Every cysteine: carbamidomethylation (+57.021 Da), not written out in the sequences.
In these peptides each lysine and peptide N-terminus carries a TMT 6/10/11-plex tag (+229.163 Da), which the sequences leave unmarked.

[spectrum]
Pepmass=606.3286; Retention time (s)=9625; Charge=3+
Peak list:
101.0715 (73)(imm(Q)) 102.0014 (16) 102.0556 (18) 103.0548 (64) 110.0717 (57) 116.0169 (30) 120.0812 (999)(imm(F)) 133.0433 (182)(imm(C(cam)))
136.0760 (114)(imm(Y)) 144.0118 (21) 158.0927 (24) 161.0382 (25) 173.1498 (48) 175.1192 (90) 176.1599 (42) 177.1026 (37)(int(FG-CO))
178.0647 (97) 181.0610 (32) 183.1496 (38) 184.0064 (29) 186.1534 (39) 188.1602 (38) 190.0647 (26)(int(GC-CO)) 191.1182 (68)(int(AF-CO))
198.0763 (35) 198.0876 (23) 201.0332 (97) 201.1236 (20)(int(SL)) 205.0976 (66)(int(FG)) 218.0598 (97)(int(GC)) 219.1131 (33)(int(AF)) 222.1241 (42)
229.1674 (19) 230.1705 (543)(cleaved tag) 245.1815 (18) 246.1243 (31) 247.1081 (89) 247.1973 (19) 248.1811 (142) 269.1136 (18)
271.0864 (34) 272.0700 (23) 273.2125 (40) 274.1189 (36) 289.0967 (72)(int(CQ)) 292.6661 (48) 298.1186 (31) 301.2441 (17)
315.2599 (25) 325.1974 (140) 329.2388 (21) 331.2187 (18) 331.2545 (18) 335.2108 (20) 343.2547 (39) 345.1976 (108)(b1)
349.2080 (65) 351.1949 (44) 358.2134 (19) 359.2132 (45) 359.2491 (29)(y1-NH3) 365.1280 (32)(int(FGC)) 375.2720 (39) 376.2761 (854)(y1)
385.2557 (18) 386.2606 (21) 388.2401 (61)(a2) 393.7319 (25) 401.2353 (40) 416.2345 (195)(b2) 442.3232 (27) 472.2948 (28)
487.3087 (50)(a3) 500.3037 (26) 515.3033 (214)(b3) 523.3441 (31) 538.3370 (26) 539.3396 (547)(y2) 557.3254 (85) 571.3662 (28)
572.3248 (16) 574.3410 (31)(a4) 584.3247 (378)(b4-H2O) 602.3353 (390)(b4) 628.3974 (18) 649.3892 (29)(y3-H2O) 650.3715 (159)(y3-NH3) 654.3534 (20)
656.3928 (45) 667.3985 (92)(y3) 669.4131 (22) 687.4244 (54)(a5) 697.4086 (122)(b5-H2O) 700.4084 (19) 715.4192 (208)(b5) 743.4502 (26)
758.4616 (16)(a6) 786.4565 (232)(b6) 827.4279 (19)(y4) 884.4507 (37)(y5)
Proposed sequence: DAVSLAFGCQYK (confidence 0.99)
Modifications: only the fixed ones
Formula: C76[13C]8H131N17[15N]2O23S
Monoisotopic mass: 1815.9595 Da
Error: +2.5 ppm
Explained intensity: 71%
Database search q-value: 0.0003
Residues whose order the peaks leave open: none

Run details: Sample: Emiliania huxleyi. The proteins were cleaved with trypsin. Acquired on Q Exactive HF with HCD.